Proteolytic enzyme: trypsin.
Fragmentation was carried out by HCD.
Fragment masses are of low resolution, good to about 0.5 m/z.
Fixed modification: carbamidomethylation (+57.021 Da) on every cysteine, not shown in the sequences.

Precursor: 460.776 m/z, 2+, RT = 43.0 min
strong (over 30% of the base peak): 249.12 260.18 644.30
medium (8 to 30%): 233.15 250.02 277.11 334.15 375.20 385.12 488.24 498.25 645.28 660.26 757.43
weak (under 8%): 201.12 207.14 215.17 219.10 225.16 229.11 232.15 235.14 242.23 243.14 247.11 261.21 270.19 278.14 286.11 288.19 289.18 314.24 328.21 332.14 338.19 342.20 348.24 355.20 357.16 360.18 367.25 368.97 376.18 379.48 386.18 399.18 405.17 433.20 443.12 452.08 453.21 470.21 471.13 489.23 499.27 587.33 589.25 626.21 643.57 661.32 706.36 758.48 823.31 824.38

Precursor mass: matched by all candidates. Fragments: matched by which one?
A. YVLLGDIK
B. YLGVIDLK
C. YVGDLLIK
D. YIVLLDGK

YLGVIDLK, labeled B. b and y ions matched to peaks: 7 for A, 11 for B, 4 for C and 6 for D.

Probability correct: 0.99
Annotated peaks: 242.23 y2-H2O, 249.12 a2, 260.18 y2, 277.11 b2, 334.15 b3, 357.16 y3-H2O, 375.20 y3, 376.18 y3 iso1, 405.17 a4, 433.20 b4, 470.21 y4-H2O, 471.13 y4-H2O iso1, 488.24 y4, 489.23 y4 iso1, 587.33 y5, 644.30 y6, 645.28 y6 iso1, 661.32 b6, 757.43 y7, 758.48 y7 iso1